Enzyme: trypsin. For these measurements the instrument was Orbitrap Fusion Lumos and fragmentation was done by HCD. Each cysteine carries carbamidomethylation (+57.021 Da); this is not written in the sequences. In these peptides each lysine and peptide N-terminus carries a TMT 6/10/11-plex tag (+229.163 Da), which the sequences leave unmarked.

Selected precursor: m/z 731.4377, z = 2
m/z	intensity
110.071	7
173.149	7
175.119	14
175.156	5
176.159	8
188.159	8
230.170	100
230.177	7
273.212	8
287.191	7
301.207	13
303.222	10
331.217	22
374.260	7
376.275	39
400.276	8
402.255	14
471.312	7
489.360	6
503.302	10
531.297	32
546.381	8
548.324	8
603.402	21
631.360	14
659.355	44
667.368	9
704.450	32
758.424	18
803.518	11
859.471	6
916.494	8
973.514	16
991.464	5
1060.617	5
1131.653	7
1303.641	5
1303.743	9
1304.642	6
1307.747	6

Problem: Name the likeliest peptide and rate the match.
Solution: TAEQVTGGIK, 99%

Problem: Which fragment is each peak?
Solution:
ion	m/z
whole tag	230.17
a1	303.22
b1	331.22
a2	374.26
y1	376.28
b2	402.26
y2	489.36
a3	503.30
b3	531.30
y3	546.38
y4	603.40
a4	631.36
b4	659.36
y5	704.45
b5	758.42
y6	803.52
b6	859.47
b7	916.49
b8	973.51
y8	1060.62
y9	1131.65

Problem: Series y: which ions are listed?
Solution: y1, y2, y3, y4, y5, y6, y8 and y9.

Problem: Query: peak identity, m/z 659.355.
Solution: The m/z 659.355 peak is b4, meaning the first 4 residues (TAEQ), charge 1+.

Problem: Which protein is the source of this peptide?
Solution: Platelet-activating factor acetylhydrolase IB subunit alpha1 (PAFAH1B3, F1RGI2), residues 145 to 154; number of other genes with the same peptide: 1.